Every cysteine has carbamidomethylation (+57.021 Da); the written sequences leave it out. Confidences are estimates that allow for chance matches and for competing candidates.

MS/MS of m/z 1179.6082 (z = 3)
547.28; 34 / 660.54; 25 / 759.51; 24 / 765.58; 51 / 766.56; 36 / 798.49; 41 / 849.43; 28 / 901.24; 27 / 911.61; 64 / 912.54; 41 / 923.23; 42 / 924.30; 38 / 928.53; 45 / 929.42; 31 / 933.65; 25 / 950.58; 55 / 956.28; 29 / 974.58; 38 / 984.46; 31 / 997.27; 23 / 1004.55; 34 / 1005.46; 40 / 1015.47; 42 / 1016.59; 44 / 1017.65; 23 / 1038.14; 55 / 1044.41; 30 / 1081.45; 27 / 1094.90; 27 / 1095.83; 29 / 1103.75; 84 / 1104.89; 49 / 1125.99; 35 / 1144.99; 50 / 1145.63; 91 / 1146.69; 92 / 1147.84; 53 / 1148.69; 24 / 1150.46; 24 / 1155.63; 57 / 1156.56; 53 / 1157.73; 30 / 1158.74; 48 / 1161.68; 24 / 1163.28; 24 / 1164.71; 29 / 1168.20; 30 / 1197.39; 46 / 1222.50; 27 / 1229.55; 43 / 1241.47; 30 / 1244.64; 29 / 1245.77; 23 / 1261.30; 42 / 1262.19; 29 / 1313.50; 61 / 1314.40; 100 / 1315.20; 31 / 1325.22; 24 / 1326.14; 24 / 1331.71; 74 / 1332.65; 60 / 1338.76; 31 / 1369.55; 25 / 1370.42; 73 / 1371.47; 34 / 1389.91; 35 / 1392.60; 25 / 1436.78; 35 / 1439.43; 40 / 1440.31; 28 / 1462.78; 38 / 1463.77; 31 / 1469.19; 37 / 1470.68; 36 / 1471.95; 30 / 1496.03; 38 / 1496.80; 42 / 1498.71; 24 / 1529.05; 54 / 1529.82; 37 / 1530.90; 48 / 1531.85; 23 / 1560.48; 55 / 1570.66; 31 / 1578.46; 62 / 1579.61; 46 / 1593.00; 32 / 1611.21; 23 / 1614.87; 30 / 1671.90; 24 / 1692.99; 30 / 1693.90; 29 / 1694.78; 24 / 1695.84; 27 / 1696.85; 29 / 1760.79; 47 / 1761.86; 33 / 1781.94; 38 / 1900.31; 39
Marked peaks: 547.28 -> y5; 660.54 -> y6; 759.51 -> y7; 1016.59 -> y9; 1145.63 -> y10; 1244.64 -> y11; 1331.71 -> y12; 1462.78 -> y13; 1692.99 -> y15; 956.28 -> y17(2+); 1004.55 -> y18(2+); 1313.50 -> y24(2+); 1370.42 -> y25(2+); 1470.68 -> y27(2+); 1578.46 -> y29(2+); 798.49 -> b8; 911.61 -> b9; 849.43 -> b17(2+); 923.23 -> b18(2+); 1038.14 -> b20(2+); 1103.75 -> b21(2+); 1261.30 -> b24(2+); 1325.22 -> b25(2+); 1389.91 -> b26(2+); 1439.43 -> b27(2+); 1496.03 -> b28(2+); 1560.48 -> b29(2+); 1611.21 -> b30(2+); 1695.84 -> b32(2+); 912.54 -> b9 isotope; 1017.65 -> y9 isotope; 1245.77 -> y11 isotope; 1332.65 -> y12 isotope; 1463.77 -> y13 isotope; 1693.90 -> y15 isotope
Suggested sequence: GPVKTDTVLPIHAEAPAFTEMSVEQEVLETGIK
Conf.: confident
PTMs: none; Chemical formula: C157H254N38O52S; Calculated monoisotopic mass: 3535.8120 Da; Bonds covered: 20 of 32; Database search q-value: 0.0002; Order taken from the database: G1-K4, T5-D6, T7-V8, P10-A15, T19-E20, G31-I32

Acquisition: Organism(s): Magallana gigas. Conditions of this sample: material: gill mitochondria; extract: phosphoprotein-enriched mitochondrial proteins. Digestion enzyme: trypsin. The fragment scans are low resolution (about ±0.5 m/z).